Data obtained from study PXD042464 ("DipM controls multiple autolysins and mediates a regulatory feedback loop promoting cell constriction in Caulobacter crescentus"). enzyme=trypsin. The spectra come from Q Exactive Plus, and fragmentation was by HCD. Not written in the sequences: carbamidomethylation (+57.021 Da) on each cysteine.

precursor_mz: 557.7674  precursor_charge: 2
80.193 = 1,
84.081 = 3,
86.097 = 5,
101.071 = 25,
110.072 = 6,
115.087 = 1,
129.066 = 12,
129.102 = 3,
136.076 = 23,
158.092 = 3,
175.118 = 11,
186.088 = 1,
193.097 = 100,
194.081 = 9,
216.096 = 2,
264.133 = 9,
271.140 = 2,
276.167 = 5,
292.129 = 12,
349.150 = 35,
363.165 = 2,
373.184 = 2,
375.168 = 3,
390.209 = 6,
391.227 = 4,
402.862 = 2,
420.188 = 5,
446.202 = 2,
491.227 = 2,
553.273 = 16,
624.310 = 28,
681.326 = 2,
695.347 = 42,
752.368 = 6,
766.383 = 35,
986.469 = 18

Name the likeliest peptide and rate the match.
QYLDTM[Oxidation]ATR [90%]

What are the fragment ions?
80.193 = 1 ?,
84.081 = 3 ?,
86.097 = 5 immonium L/I,
101.071 = 25 a1,
110.072 = 6 ?,
115.087 = 1 ?,
129.066 = 12 ?,
129.102 = 3 ?,
136.076 = 23 immonium Y,
158.092 = 3 y1-NH3,
175.118 = 11 y1,
186.088 = 1 ?,
193.097 = 100 ?,
194.081 = 9 ?,
216.096 = 2 ?,
264.133 = 9 a2,
271.140 = 2 ?,
276.167 = 5 y2,
292.129 = 12 b2,
349.150 = 35 ?,
363.165 = 2 ?,
373.184 = 2 ?,
375.168 = 3 ?,
390.209 = 6 ?,
391.227 = 4 ?,
402.862 = 2 ?,
420.188 = 5 ?,
446.202 = 2 ?,
491.227 = 2 ?,
553.273 = 16 ?,
624.310 = 28 ?,
681.326 = 2 ?,
695.347 = 42 ?,
752.368 = 6 ?,
766.383 = 35 ?,
986.469 = 18 y8